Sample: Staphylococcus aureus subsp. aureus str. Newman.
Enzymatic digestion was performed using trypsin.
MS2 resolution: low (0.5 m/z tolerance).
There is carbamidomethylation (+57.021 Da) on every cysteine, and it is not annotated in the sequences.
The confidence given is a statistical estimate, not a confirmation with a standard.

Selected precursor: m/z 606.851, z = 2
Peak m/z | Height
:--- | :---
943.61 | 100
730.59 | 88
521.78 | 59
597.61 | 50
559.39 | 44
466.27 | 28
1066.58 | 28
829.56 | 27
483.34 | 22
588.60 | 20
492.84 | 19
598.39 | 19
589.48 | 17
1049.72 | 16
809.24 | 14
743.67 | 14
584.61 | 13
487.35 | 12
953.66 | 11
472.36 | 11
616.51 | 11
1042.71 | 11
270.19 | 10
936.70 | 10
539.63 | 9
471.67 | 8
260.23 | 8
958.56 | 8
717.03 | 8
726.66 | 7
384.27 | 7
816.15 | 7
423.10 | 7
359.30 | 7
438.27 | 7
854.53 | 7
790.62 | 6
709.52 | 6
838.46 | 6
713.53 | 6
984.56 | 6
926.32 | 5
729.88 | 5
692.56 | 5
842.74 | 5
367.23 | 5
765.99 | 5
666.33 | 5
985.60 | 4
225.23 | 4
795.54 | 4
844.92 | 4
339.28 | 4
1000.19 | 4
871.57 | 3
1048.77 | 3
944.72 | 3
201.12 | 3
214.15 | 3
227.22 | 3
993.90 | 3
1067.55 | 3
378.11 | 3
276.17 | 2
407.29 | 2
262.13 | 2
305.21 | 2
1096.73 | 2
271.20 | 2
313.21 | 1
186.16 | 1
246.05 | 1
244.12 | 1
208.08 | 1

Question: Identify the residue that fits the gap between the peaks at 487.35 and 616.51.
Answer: The step is 129.16; glutamate (E) has residue mass 129.04 and matches it.

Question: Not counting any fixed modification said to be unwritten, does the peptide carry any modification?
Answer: No, nothing to report.

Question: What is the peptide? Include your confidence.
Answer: GLVNVNEQVIK
Match probability: 0.99
Not ruled out: none in contention

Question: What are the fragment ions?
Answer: y2 = 260.23; b3 = 270.19; y3 = 359.30; b4-17 = 367.23; b4 = 384.27; b5-17 = 466.27; y8^2 = 472.36; b5 = 483.34; y4 = 487.35; y9^2 = 521.78; y5 = 616.51; b7-17 = 709.52; y6-17 = 713.53; b7 = 726.66; y6 = 730.59; y7 = 829.56; b8 = 854.53; b9-17 = 936.70; y8 = 943.61; y8 13C = 944.72; b9 = 953.66; y9 = 1042.71; b10-18 = 1048.77; b10-17 = 1049.72; b10 = 1066.58; b10 13C = 1067.55

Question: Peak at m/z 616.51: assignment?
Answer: That peak, m/z 616.51, is y5: the last 5 residues (EQVIK), charge 1+.

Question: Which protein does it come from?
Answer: Pseudouridine synthase (NWMN_1646, A0A0H3K917), residues 25 to 35.